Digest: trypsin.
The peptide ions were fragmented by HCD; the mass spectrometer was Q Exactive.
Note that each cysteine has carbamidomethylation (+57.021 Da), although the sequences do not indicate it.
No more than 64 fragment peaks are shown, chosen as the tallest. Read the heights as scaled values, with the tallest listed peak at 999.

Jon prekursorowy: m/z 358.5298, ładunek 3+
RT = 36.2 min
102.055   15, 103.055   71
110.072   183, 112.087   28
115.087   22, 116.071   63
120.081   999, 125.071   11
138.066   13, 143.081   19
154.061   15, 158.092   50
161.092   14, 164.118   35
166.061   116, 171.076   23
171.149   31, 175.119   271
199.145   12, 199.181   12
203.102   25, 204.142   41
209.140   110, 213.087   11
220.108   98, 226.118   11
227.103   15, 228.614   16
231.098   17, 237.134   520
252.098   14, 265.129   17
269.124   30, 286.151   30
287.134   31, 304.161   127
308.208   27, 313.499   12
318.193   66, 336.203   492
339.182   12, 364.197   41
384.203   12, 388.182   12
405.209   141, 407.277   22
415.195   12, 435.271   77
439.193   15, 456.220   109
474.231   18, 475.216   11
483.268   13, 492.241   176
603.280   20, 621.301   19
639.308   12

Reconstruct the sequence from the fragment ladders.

In neutral form, the 3+ precursor at m/z 358.5298 has a mass of 1072.568 Da.

Starting from water plus a proton (19.018), the y series reads from the C-terminus:
y1 175.119: +156.101 = R
y2 304.161: +129.042 = E
y3 405.209: +101.048 = T
y4 492.241: +87.032 = S
y5 639.308: +147.067 = F
Step from the final y ion to the whole peptide (MH+): 434.27 = a gap, left open

With a proton (1.007) as the starting point, the b ladder from the N-terminus reads:
b2 237.134: +236.127 = a mass that would fit H + V
b3 336.203: +99.069 = V
b4 435.271: +99.068 = V

These steps get as far as [236.127]VVFSTER, leaving the gaps open.

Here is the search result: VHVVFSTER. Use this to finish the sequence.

Gap 236.127 -> VH (236.127)
The whole peptide comes to 1072.567 Da, against 1072.568 measured.

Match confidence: confident
Fragment assignments:
175.119,y1
304.161,y2
405.209,y3
492.241,y4
639.308,y5
237.134,b2
336.203,b3
435.271,b4
158.092,y1-NH3
286.151,y2-H2O
287.134,y2-NH3
388.182,y3-NH3
474.231,y4-H2O
475.216,y4-NH3
621.301,y5-H2O
318.193,b3-H2O
209.140,a2
308.208,a3
407.277,a4
171.149,int VV-CO
199.145,int VV
203.102,int TE-CO
213.087,int TE-H2O
231.098,int TE
483.268,int HVVF
102.055,E immonium
110.072,H immonium
112.087,R-NH3 immonium
120.081,F immonium